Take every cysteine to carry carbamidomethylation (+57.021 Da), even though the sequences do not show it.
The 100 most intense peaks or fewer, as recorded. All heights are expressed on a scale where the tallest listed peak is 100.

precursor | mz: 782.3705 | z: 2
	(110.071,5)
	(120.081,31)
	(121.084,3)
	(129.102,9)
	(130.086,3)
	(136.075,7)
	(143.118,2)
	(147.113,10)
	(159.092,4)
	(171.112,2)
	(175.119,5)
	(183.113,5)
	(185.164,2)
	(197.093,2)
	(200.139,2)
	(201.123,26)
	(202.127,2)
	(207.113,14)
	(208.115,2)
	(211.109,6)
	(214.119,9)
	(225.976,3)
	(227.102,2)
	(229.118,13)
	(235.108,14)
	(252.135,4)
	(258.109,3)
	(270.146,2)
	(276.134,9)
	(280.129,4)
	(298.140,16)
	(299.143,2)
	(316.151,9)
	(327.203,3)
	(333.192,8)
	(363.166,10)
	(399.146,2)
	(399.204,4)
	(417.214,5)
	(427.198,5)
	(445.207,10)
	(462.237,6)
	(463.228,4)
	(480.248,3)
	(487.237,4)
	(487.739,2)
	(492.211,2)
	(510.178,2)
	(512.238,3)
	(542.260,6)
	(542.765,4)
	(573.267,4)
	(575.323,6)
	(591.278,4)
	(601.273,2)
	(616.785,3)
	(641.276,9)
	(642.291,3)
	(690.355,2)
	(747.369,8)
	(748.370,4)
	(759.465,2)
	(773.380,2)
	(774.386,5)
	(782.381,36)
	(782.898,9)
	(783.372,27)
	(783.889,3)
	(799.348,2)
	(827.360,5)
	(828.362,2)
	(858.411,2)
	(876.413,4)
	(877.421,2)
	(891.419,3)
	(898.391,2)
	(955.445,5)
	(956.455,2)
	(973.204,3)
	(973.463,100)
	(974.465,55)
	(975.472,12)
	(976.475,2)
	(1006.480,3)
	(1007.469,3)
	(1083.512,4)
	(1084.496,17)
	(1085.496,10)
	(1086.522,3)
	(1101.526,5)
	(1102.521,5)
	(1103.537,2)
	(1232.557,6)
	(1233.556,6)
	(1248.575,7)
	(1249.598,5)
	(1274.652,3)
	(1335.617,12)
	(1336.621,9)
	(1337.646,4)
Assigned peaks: 147.113 -> y_1 | 333.192 -> y_2 | 462.237 -> y_3 | 575.323 -> y_4 | 690.355 -> y_5 | 747.369 -> y_6 | 876.413 -> y_7 | 973.463 -> y_8 | 487.237 -> y_8++ | 1101.526 -> y_9 | 1248.575 -> y_10 | 1335.617 -> y_11 | 229.118 -> b_2 | 316.151 -> b_3 | 463.228 -> b_4 | 591.278 -> b_5 | 129.102 -> y_1-H2O | 130.086 -> y_1-NH3 | 858.411 -> y_7-H2O | 955.445 -> y_8-H2O | 1083.512 -> y_9-H2O | 542.260 -> y_9-H2O++ | 211.109 -> b_2-H2O | 298.140 -> b_3-H2O | 445.207 -> b_4-H2O | 573.267 -> b_5-H2O | 1084.496 -> b_10-H2O | 201.123 -> a_2 | 773.380 -> p-H2O++ | 207.113 -> int. SF-CO | 227.102 -> int. PE | 235.108 -> int. SF | 276.134 -> int. FQ | 363.166 -> int. SFQ | 512.238 -> int. PEGDL | 641.276 -> int. PEGDLE | 120.081 -> immonium F | 159.092 -> immonium W | 121.084 -> immonium F iso1 | 202.127 -> a_2 iso1 | 208.115 -> int. SF-CO iso1 | 299.143 -> b_3-H2O iso1 | 487.739 -> y_8++ iso1 | 542.765 -> y_9-H2O++ iso1 | 748.370 -> y_6 iso1 | 877.421 -> y_7 iso1 | 956.455 -> y_8-H2O iso1 | 974.465 -> y_8 iso1 | 975.472 -> y_8 iso2 | 976.475 -> y_8 iso3 | 1085.496 -> b_10-H2O iso1 | 1102.521 -> y_9 iso1 | 1336.621 -> y_11 iso1
Best candidate: EVSFQPEGDLEWK
Certainty: firm, 99%
Modified residues: none | Chemical formula: C71H102N16O24 | Precursor mass error: +0.7 ppm | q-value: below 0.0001 | Source protein: Complement component 1 Q subcomponent-binding protein, mitochondrial (c1qbp, A0A2U9B913) | Protein positions: 214-226 | Observed mass: 1562.726 Da | Residues the ladder does not order: E1-V2

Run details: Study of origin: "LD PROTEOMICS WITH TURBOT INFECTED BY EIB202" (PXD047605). The sample material stems from Scophthalmus maximus. Experimental condition: material: liver lipid droplets; time: 48 hours post-injection; treatment: PBS injection (control). Cleavage enzyme: trypsin. Precursors were fragmented using HCD; instrument: Q Exactive HF.